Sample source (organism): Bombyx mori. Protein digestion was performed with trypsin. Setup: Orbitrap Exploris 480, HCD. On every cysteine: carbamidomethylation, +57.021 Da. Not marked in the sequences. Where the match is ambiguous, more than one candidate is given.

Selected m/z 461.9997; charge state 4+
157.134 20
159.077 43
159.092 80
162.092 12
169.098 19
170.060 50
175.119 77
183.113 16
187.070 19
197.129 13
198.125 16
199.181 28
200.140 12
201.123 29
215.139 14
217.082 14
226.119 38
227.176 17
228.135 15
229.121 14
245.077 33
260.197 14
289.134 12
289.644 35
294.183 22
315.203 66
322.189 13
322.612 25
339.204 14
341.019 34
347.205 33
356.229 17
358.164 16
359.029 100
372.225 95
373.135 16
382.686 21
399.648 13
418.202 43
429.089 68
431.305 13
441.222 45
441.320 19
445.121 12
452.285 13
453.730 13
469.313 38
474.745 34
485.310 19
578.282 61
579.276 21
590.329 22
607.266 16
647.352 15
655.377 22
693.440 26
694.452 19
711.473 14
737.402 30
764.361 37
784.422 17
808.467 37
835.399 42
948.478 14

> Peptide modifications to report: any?
No modification to report.

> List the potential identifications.
KINLADELLAWHHER, 99%

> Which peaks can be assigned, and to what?
159.09  imm W
175.12  y1
578.28  y4
441.22  y3
418.20  y6 2+
835.40  y6
469.31  b4
764.36  y5
289.64  y4 2+
474.75  y7 2+
655.38  b6
382.69  y5 2+
441.32  a4
356.23  b3
784.42  b7
358.16  internal-DEL
948.48  y7
339.20  b3-NH3
452.29  b4-NH3

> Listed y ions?
y1, y3, y4, y5, y6 and y7.